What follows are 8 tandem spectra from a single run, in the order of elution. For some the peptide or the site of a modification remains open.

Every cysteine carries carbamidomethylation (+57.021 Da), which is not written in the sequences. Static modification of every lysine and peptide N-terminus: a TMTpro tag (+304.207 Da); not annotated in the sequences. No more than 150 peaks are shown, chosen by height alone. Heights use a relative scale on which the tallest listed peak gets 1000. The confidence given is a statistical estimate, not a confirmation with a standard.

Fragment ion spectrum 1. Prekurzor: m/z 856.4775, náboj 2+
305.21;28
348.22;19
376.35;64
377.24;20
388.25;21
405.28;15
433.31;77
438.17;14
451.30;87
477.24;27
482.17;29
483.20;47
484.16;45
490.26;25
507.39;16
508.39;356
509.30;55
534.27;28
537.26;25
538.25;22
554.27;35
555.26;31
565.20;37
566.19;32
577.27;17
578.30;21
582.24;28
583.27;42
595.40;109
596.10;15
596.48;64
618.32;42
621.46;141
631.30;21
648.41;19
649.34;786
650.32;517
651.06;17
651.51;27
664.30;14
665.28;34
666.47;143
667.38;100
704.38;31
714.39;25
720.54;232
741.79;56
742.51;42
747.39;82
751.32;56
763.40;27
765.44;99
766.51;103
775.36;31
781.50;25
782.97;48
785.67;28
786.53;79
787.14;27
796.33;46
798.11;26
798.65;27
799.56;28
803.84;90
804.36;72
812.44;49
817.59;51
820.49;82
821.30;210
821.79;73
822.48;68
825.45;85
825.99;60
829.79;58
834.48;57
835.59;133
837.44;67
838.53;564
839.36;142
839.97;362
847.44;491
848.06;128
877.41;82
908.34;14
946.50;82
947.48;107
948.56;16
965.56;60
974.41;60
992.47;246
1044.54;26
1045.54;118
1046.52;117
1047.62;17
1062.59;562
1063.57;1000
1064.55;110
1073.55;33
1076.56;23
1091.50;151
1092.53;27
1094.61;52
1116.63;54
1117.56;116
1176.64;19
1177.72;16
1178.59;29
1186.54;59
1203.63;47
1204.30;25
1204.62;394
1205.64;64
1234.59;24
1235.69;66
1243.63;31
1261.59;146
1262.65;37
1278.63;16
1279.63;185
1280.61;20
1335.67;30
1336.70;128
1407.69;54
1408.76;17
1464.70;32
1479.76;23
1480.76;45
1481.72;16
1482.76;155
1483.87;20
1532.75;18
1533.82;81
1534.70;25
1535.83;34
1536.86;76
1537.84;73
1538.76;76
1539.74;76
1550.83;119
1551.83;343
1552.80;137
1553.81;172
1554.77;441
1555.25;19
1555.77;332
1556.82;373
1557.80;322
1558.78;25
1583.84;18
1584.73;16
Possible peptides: no confident match
Observed mass: 1710.940 Da

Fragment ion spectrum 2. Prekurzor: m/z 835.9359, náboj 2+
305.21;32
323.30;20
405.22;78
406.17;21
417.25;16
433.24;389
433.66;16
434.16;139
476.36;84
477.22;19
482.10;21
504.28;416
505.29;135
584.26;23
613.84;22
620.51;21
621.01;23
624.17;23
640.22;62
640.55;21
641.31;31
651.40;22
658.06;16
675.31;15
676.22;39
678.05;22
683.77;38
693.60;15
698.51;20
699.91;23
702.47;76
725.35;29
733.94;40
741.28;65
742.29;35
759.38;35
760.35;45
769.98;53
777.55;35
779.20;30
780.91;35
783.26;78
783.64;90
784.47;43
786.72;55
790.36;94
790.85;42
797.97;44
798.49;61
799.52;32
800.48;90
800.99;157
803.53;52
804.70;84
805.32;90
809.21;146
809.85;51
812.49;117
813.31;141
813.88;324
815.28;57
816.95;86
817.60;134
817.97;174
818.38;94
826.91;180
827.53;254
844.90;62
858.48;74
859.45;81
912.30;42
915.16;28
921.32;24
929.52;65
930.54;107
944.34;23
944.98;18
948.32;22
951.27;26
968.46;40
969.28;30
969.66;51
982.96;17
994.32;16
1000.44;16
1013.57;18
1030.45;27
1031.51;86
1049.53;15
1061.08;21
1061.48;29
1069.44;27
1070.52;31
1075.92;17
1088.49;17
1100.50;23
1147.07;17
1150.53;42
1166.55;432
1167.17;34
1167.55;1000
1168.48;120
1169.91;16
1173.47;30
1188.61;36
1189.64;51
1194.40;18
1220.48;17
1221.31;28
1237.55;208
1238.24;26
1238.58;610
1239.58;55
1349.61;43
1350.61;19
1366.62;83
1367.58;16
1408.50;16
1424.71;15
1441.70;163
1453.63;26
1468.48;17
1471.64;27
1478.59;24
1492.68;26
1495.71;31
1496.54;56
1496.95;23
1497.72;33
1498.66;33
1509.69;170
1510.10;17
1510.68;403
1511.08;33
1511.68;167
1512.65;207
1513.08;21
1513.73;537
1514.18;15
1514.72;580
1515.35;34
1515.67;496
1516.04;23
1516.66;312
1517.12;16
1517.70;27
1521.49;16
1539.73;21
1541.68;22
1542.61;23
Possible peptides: unknown
Observed mass: 1669.857 Da

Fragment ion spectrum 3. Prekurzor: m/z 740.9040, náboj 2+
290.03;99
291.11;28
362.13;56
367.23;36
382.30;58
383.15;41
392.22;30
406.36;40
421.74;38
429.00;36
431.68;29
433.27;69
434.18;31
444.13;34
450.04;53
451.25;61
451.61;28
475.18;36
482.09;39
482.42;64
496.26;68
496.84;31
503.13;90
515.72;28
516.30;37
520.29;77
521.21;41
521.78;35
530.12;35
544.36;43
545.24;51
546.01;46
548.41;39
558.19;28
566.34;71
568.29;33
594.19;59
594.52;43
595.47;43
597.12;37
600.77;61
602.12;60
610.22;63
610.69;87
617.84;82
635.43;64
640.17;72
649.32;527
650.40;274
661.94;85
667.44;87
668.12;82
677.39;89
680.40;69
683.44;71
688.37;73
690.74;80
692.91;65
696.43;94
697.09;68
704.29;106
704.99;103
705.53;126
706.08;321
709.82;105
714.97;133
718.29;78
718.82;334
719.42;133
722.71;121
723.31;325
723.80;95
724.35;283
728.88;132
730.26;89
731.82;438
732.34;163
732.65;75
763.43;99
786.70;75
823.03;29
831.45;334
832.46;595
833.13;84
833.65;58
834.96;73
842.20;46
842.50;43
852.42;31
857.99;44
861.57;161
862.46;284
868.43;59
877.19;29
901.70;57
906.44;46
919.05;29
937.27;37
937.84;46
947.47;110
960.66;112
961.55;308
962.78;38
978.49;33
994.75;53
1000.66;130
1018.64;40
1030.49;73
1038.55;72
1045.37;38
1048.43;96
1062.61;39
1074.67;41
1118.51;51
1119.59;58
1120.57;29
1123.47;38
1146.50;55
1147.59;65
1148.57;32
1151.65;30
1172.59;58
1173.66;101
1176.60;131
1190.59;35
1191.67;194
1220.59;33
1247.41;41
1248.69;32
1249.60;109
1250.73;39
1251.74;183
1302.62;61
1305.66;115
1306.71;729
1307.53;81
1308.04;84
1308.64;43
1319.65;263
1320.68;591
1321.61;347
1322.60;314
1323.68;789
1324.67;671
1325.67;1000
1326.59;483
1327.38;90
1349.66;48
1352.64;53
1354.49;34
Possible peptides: no confident match
Observed mass: 1479.793 Da

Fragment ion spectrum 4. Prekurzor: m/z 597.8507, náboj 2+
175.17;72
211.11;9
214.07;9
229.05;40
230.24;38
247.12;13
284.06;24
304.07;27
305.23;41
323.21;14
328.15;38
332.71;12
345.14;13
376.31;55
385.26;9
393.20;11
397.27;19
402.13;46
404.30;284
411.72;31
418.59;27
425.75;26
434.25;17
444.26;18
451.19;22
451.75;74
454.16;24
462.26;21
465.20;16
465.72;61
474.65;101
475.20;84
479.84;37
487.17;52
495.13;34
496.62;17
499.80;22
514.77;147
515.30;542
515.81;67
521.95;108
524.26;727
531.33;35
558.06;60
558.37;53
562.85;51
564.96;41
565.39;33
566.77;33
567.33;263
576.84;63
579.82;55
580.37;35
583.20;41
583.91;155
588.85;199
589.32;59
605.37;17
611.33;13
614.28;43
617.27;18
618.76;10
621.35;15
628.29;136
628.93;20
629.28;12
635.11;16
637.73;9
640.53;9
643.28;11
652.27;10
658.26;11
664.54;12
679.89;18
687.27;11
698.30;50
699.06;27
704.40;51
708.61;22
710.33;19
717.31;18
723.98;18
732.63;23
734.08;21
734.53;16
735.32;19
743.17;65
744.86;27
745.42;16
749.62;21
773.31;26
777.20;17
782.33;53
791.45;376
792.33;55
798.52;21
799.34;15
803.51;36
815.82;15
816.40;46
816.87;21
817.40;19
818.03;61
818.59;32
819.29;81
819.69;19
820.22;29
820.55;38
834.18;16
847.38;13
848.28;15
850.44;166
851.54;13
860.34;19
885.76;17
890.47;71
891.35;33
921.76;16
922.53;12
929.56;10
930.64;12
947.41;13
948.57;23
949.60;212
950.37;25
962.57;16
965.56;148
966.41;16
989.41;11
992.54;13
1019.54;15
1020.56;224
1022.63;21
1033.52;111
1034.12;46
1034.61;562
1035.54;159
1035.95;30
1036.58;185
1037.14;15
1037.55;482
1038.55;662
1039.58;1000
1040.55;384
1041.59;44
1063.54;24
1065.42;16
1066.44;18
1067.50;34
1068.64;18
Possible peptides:
- VYPWVAR (confidence 90%)
Calculated monoisotopic mass: 1193.6882 Da
Matched intensity: 19%
Observed mass: 1193.687 Da
Residues the ladder does not order: none
What each peak is: y6 = 791.45 | b1 = 404.30 | b2 = 567.33 | b6 = 1020.56 | b5 = 949.60 | p-H2O²⁺ = 588.85 | b4 = 850.44 | y5 = 628.29 | y1 = 175.17 | a1 = 376.31 | y6+i = 792.33 | y3-NH3 = 328.15 | y4 = 531.33 | b4+i = 851.54

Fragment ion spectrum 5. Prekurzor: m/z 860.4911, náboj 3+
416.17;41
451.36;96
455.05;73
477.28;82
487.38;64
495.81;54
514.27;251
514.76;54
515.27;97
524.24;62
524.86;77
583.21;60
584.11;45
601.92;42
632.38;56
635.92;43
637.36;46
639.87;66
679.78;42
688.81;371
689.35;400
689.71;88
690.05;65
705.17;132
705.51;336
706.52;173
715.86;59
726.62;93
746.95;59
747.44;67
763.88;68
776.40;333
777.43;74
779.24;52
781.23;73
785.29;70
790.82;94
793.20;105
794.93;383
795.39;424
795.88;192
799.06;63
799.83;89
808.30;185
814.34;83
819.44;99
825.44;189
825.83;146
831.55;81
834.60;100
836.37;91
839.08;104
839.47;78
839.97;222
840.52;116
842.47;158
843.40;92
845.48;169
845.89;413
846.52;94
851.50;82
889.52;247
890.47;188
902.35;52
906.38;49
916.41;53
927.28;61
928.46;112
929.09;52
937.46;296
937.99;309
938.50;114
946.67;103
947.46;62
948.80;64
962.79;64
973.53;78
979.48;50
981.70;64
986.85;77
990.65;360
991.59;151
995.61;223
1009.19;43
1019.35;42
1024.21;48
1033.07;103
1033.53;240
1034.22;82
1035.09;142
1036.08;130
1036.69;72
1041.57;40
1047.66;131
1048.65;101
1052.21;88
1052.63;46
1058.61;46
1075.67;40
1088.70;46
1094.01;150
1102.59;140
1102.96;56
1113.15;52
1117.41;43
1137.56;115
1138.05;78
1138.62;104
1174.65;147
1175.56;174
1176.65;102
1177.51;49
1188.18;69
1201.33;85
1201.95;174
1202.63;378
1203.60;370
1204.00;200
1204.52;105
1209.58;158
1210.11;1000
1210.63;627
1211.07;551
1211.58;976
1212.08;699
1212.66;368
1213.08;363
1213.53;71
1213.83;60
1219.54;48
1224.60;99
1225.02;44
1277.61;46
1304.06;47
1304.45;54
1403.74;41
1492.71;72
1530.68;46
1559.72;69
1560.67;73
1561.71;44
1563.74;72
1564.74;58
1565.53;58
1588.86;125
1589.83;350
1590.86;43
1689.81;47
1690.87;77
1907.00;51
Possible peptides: no peptide assigned
Observed mass: 2578.451 Da

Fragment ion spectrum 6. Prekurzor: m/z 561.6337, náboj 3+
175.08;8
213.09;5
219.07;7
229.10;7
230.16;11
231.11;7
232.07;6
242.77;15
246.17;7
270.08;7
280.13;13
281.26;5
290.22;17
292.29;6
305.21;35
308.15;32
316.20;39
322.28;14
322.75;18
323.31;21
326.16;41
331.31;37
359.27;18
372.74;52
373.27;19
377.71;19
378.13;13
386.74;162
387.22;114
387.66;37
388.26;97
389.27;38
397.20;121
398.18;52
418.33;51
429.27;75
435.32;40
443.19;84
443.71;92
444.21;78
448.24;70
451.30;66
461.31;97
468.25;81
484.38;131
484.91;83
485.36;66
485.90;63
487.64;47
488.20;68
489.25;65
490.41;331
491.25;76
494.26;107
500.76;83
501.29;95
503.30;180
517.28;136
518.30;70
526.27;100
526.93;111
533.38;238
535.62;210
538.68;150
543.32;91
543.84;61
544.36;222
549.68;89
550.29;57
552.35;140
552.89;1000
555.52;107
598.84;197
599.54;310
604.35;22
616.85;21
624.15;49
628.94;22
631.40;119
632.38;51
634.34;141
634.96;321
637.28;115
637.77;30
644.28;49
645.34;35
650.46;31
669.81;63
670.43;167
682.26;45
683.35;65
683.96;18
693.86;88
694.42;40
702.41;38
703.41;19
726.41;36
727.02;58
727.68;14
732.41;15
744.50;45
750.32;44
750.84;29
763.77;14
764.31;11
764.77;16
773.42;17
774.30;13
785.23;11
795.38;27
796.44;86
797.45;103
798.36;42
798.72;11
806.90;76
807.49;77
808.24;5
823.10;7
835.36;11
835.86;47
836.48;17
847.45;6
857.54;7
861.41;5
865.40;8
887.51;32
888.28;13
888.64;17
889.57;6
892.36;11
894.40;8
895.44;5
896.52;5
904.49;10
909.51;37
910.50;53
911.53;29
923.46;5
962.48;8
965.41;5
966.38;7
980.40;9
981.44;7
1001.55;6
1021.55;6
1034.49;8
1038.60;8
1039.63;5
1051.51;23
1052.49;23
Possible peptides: unknown
Observed mass: 1681.879 Da

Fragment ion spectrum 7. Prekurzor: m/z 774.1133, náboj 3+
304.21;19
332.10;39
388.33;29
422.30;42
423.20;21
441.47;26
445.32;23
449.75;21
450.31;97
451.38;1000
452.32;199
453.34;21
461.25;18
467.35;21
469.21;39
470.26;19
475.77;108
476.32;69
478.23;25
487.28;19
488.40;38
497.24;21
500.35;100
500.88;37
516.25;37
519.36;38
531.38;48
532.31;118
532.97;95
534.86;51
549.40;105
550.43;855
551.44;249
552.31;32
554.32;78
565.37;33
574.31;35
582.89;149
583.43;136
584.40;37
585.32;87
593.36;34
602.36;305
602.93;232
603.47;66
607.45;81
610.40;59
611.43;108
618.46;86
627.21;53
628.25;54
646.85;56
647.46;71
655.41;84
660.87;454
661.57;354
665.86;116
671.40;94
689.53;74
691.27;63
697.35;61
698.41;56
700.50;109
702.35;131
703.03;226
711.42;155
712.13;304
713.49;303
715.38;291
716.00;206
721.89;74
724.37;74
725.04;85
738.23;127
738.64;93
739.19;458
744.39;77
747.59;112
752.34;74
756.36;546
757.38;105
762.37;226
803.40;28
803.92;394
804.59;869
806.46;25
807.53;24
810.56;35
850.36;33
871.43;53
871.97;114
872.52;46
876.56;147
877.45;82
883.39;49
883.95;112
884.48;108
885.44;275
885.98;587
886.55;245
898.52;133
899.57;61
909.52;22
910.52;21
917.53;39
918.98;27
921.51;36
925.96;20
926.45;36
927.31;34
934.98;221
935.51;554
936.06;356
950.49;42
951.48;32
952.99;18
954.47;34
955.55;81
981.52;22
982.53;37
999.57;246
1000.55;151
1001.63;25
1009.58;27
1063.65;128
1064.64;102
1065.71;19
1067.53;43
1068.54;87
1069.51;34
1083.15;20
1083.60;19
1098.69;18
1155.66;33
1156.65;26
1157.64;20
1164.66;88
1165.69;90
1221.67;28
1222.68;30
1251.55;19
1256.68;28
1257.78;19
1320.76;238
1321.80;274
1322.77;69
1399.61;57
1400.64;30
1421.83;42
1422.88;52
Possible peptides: no confident match
Observed mass: 2319.318 Da

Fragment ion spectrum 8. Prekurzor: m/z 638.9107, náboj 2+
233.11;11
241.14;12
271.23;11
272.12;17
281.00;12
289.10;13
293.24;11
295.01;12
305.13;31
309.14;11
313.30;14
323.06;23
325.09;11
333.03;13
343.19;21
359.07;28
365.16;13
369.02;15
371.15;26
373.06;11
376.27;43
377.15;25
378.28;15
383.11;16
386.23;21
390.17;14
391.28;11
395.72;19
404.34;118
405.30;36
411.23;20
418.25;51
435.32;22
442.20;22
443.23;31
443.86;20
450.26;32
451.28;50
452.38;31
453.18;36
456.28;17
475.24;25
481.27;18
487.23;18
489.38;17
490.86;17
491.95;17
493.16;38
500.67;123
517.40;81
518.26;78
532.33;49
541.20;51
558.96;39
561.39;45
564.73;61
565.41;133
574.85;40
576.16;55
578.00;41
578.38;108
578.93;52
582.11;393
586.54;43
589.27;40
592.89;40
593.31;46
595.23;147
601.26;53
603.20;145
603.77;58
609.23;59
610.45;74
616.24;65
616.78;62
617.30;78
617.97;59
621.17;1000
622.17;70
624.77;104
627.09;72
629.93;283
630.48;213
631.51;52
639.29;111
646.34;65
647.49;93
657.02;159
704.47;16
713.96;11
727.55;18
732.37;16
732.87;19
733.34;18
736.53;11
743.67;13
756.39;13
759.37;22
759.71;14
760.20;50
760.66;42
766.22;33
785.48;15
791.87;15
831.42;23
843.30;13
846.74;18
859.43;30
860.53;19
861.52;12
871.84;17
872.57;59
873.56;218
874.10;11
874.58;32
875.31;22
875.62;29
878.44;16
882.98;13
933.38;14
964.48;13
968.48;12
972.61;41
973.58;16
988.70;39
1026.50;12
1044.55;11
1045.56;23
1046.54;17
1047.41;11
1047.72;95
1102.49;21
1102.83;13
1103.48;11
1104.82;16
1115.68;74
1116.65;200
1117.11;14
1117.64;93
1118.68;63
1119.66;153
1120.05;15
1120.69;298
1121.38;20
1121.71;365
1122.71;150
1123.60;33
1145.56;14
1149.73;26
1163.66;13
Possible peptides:
- LVSRVRSR (confidence 35%)
- VLLPFLGGR via the M+1 peak (confidence 10%)
- anything else (confidence 55%)
Observed mass: 1275.807 Da
What each peak is, taking the likeliest candidate: p-H2O²⁺ = 629.93 | b2 or y4 = 517.40

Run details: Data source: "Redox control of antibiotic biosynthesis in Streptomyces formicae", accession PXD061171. This sample is of Streptomyces formicae origin. Sample details: material: whole-cell biomass; medium: SFM agar; time: 5 days growth. Cleavage enzyme: trypsin. Mass spectrometer: Orbitrap Eclipse. Fragmentation method: CID. Low-resolution MS/MS; allow 0.5 m/z on fragment masses.